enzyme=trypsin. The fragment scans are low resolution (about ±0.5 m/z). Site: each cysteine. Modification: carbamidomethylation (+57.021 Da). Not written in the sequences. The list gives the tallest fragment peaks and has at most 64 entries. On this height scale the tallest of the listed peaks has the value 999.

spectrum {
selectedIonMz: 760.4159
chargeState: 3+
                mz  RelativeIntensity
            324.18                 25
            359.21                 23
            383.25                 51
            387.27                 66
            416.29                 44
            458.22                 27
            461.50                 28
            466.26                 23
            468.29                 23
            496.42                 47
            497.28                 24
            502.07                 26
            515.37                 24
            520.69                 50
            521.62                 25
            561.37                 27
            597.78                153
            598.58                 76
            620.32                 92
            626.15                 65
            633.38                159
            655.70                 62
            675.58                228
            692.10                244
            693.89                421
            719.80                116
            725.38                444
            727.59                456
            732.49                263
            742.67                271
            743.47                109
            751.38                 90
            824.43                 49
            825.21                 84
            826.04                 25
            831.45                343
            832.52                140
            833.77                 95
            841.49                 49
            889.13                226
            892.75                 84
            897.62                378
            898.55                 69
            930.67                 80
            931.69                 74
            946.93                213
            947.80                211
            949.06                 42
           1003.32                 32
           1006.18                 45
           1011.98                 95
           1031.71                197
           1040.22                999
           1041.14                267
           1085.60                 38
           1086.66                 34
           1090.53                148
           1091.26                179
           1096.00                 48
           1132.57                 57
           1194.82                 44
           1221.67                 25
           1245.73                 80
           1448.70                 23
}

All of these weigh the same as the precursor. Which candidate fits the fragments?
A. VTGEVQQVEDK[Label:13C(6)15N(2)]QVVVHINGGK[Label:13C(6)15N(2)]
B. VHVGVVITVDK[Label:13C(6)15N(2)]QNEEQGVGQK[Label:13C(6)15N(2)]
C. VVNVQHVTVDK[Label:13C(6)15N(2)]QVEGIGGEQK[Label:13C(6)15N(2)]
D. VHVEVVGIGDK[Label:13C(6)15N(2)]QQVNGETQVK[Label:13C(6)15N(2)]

VTGEVQQVEDK[Label:13C(6)15N(2)]QVVVHINGGK[Label:13C(6)15N(2)], labeled A. How many b and y ions match? 29 for A, 3 for B, 5 for C and 4 for D.

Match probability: 0.99
Assigned peaks: 359.21 a(4) | 383.25 y(4) | 387.27 b(4) | 416.29 y(8)++ | 468.29 b(5)-H2O | 496.42 y(5) | 597.78 y(11)++ | 633.38 y(6) | 655.70 y(12)++ | 675.58 b(12)++ | 693.89 y(19)+++ | 719.80 y(13)++ | 727.59 y(20)+++ | 732.49 y(7) | 831.45 y(8) | 832.52 y(8) M+1 | 841.49 b(8) | 892.75 b(16)++ | 897.62 y(16)++ | 930.67 y(9) | 946.93 y(17)++ | 949.06 b(17)++ | 1006.18 b(18)++ | 1011.98 y(18)++ | 1040.22 y(19)++ | 1085.60 b(10) | 1090.53 y(20)++ | 1194.82 y(11) | 1221.67 b(11) | 1448.70 b(13)